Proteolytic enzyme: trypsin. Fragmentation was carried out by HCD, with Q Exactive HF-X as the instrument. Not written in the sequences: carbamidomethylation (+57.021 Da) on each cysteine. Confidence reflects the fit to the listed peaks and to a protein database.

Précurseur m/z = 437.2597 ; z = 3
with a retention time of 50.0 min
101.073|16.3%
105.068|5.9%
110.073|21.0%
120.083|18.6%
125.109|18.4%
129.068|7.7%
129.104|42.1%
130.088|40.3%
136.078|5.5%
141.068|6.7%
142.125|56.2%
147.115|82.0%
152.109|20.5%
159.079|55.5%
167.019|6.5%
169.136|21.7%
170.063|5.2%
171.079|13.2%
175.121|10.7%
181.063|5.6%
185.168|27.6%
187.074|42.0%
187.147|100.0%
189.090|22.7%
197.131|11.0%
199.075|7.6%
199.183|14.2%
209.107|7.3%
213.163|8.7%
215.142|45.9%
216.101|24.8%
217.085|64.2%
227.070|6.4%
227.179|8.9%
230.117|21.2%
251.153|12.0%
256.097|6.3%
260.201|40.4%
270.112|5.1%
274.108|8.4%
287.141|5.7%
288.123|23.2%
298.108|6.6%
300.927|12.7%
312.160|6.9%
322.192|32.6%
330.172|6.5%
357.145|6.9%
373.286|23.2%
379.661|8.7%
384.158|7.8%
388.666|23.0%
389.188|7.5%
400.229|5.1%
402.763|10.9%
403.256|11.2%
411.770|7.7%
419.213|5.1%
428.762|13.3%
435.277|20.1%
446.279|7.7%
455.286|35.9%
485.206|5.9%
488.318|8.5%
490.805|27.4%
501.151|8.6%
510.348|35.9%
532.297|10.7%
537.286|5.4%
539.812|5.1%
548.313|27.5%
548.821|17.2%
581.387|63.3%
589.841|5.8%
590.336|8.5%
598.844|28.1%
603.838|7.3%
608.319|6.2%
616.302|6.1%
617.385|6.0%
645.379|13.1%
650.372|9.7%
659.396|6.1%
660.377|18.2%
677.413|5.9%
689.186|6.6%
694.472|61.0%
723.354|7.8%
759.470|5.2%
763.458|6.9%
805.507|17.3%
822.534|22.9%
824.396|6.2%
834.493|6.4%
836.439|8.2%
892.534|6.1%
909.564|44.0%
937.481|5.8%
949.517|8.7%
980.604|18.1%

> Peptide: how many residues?
It contains 12 residues.

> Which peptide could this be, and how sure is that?
- LTDASQLAHLLK (confidence 99%)

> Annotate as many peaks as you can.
{"101.073": "immonium Q", "110.073": "immonium H", "129.104": "y1-18", "130.088": "y1-17", "141.068": "int(AS-18)", "147.115": "y1", "159.079": "int(AS)", "187.074": "int(DA)", "187.147": "y3^2", "189.090": "int(TD-28)", "197.131": "b2-18", "199.075": "int(TD-18)", "199.183": "int(LL-28)", "209.107": "int(AH)", "215.142": "b2", "216.101": "int(SQ)", "217.085": "int(TD)", "227.179": "int(LL)", "251.153": "int(HL)", "256.097": "int(DAS-18)", "260.201": "y2", "270.112": "int(TDA-18)", "274.108": "int(DAS)", "287.141": "int(ASQ)", "288.123": "int(TDA)", "312.160": "b3-18", "322.192": "int(LAH)", "330.172": "b3", "373.286": "y3", "403.256": "y7-17^2", "411.770": "y7^2", "435.277": "int(LAHL)", "446.279": "y8-18^2", "455.286": "y8^2", "490.805": "y9^2", "510.348": "y4", "581.387": "y5", "589.841": "y11-18^2", "590.336": "y11-17^2", "598.844": "y11^2", "616.302": "b6", "694.472": "y6", "805.507": "y7-17", "822.534": "y7", "892.534": "y8-17", "909.564": "y8", "937.481": "b9", "980.604": "y9"}